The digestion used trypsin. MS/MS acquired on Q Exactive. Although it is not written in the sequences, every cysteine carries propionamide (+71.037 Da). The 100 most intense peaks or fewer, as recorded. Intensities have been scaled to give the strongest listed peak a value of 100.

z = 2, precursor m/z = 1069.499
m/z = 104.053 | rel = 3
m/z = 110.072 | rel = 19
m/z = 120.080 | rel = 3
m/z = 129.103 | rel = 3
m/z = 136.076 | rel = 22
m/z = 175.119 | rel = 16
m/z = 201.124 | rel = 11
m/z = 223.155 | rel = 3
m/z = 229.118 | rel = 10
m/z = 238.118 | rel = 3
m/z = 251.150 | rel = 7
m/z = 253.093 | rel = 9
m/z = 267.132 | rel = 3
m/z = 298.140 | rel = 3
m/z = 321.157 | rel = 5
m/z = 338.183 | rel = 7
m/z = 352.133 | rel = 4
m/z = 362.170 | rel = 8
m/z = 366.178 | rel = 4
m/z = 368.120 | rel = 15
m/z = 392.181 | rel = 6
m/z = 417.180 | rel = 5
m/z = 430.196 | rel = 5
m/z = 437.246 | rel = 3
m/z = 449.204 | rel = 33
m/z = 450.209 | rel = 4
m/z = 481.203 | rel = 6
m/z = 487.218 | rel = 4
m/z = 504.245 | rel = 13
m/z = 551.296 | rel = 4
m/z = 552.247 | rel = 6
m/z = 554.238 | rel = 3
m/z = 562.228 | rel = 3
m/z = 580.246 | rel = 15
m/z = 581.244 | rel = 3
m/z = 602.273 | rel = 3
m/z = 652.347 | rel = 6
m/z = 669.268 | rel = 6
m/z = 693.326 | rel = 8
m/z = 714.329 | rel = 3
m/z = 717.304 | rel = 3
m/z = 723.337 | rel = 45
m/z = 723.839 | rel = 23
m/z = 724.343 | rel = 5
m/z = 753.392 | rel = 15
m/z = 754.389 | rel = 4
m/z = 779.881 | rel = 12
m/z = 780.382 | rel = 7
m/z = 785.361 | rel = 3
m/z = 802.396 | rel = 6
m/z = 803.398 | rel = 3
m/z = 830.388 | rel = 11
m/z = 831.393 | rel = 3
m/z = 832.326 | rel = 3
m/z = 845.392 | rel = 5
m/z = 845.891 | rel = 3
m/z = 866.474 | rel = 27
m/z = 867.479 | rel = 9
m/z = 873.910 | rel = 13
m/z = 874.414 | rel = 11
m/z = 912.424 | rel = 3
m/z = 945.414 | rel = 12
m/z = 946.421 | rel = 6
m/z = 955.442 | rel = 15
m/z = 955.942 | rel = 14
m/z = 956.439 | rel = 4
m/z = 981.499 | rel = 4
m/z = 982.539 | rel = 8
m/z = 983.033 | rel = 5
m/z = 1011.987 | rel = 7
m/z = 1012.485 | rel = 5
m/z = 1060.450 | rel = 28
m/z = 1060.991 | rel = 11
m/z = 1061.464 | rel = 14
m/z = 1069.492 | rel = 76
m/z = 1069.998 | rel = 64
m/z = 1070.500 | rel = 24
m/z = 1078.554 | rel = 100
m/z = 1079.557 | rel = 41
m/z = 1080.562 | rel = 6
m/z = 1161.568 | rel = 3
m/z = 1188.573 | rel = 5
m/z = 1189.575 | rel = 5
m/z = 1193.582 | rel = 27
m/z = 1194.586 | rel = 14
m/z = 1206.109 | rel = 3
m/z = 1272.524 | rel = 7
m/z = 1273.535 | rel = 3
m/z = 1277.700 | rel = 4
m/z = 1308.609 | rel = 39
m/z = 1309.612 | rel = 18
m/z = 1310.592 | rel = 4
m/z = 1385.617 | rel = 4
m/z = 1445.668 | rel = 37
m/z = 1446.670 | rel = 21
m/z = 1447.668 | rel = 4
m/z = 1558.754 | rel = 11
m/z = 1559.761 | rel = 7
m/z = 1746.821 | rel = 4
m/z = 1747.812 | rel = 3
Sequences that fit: {"DLYGMLHDDPDITTNVYR": "almost certain"}
Elemental formula: C93H140N24O32S
Intensity explained: 89%
Peaks accounted for: 175.119 -> y1 +R; 338.183 -> y2 +Y; 551.296 -> y4 +NV; 652.347 -> y5 +T; 753.392 -> y6 +T; 866.474 -> y7 +I; 981.499 -> y8 +D; 1078.554 -> y9 +P; 1193.582 -> y10 +D; 1308.609 -> y11 +D; 1445.668 -> y12 +H; 723.337 -> y12 2+; 1558.754 -> y13 +L; 779.881 -> y13 2+; 845.392 -> y14 2+ +M; 1746.821 -> y15 +G; 873.910 -> y15 2+; 955.442 -> y16 2+ +Y; 1011.987 -> y17 2+ +L; 229.118 -> b2 +DL; 392.181 -> b3 +Y; 449.204 -> b4 +G; 580.246 -> b5 +M; 693.326 -> b6 +L; 830.388 -> b7 +H; 945.414 -> b8 +D; 1060.450 -> b9 +D; 1272.524 -> b11 +PD; 1385.617 -> b12 +I; 321.157 -> y2-NH3; 714.329 -> y12-H2O 2+; 562.228 -> b5-H2O; 201.124 -> a2; 552.247 -> a5; 802.396 -> a7; 1060.991 -> prec-NH3 2+; 1069.492 -> prec 2+; 223.155 -> LH-CO internal; 251.150 -> LH internal; 253.093 -> HD internal; 352.133 -> YGM internal; 366.178 -> LHD internal; 368.120 -> HDD internal; 481.203 -> LHDD internal; 104.053 -> imm. M; 110.072 -> imm. H; 136.076 -> imm. Y; 450.209 -> b4 isotope; 581.244 -> b5 isotope; 723.839 -> y12 2+ isotope; 724.343 -> y12 2+ 2nd isotope; 754.389 -> y6 isotope; 780.382 -> y13 2+ isotope; 803.398 -> a7 isotope; 831.393 -> b7 isotope; 845.891 -> y14 2+ isotope; 867.479 -> y7 isotope; 874.414 -> y15 2+ isotope; 946.421 -> b8 isotope; 955.942 -> y16 2+ isotope; 956.439 -> y16 2+ 2nd isotope; 1012.485 -> y17 2+ isotope; 1069.998 -> prec 2+ isotope; 1070.500 -> prec 2+ 2nd isotope; 1079.557 -> y9 isotope; 1080.562 -> y9 2nd isotope; 1194.586 -> y10 isotope; 1273.535 -> b11 isotope; 1309.612 -> y11 isotope; 1446.670 -> y12 isotope; 1447.668 -> y12 2nd isotope; 1559.761 -> y13 isotope; 1747.812 -> y15 isotope